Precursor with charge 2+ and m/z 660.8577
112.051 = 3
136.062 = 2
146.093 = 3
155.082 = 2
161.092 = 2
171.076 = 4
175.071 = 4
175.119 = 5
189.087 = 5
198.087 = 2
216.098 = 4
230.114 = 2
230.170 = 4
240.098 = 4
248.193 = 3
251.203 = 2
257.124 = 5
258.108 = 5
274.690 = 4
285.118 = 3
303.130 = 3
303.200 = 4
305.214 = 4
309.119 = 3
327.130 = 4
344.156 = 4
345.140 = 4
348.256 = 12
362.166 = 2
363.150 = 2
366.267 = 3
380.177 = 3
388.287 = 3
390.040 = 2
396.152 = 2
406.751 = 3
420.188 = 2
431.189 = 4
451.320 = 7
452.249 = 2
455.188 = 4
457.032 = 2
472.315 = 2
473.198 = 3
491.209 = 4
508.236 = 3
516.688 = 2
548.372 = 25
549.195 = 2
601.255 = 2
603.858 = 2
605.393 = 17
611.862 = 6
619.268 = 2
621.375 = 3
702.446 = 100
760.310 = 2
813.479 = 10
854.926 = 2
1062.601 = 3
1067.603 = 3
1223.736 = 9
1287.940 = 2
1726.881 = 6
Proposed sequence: TSSSQQPGPK[+304.2071] (99%)
Formula: C49[13C]7H94N14[15N]2O20
Mass error: +0.2 ppm
Share of listed intensity explained: 64%
Cleavages seen: 7 of 9
Source protein: Protein piccolo (Pclo, Q9JKS6)
Location: 319-328
Stretches of unproven order: T1-S2
Identified fragments: internal-PG = 155.082; a2 = 161.092; b2-H2O = 171.076; internal-SS = 175.071; b2 = 189.087; internal-SQ-H2O = 198.087; internal-SQ = 216.098; internal-QQ = 257.124; b3-H2O = 258.108; internal-SSQ-H2O = 285.118; internal-SSQ = 303.130; whole tag = 305.214; internal-SQQ = 344.156; b4-H2O = 345.140; b4 = 363.150; internal-SSQQ = 431.189; y1 = 451.320; b5-H2O = 473.198; b5 = 491.209; y2 = 548.372; b6-H2O = 601.255; y3 = 605.393; b6 = 619.268; y4 = 702.446; y5-NH3 = 813.479

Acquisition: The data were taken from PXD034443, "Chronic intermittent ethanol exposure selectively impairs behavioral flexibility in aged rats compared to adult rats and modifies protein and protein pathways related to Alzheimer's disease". The analysed material came from Rattus norvegicus. Sample details: material: hippocampus; time: aged (70 weeks old at start); extract: phosphopeptide enrichment; tmt mix: ethanol gavage and water gavage rats; fraction: 5. Proteins were proteolysed with trypsin. The peptides were measured on Q Exactive HF.